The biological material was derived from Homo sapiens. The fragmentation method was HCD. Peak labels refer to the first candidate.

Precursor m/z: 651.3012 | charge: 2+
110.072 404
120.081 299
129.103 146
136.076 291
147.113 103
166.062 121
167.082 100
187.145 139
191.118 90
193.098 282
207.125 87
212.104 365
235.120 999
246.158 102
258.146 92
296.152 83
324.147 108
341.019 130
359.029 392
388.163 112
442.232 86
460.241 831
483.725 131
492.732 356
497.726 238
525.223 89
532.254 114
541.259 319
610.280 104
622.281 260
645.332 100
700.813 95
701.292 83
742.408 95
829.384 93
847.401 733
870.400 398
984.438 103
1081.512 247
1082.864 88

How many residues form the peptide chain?
11 residues.

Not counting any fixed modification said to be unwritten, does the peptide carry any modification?
No, none to report.

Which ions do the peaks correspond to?
147.113: y1, 460.241: y4, 847.401: y7, 492.732: y8(2+), 1081.512: y9, 541.259: y9(2+), 129.103: y1-H2O, 258.146: y2-H2O, 442.232: y4-H2O, 829.384: y7-H2O, 483.725: y8-H2O(2+), 532.254: y9-H2O(2+), 193.098: a2, 207.125: int PH-CO, 235.120: int PH, 388.163: int HSY, 525.223: int HSYH, 110.072: immonium H, 136.076: immonium Y

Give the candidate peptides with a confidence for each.
GYPHSYHPSEK [almost certain]

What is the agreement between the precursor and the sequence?
Error in ppm: +3.2 (calculated m/z 651.2991).

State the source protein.
Neuropilin-1 (NRP1, O14786), residues 43 to 53.